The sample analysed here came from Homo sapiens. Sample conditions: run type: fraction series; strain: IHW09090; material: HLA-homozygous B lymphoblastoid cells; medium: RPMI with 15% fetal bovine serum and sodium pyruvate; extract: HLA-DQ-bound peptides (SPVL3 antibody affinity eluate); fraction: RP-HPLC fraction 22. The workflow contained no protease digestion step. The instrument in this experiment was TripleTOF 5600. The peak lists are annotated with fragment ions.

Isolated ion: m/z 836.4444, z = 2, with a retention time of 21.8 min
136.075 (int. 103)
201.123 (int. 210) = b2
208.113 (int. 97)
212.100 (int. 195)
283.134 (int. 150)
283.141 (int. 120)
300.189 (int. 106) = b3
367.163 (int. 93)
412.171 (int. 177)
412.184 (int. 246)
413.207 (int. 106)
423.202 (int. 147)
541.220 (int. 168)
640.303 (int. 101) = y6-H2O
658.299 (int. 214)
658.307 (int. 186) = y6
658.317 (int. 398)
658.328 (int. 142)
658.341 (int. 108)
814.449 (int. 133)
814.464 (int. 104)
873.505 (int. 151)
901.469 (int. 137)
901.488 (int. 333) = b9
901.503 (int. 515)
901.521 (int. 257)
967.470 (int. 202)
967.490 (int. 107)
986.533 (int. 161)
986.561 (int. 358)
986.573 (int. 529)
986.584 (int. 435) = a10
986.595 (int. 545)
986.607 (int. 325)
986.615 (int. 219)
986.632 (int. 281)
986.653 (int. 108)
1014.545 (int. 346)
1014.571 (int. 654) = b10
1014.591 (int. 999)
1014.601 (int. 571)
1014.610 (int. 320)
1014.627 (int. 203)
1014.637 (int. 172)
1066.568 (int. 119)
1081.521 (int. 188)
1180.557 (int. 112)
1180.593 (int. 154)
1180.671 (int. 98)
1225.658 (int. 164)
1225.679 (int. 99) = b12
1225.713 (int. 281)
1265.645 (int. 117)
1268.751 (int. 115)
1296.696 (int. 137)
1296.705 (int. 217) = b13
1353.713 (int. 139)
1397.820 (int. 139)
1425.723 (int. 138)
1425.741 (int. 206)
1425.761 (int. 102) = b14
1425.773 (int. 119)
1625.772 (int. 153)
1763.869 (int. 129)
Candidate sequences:
- SLVIARGTCIPNAEEV | probable
Modified residues: none | Calculated monoisotopic mass: 1670.8662 Da | Precursor error: +4.8 ppm | Bond coverage: 7 of 15 | Source protein: Ephrin type-B receptor 1 (EPHB1, P54762) | Observed mass: 1670.874 Da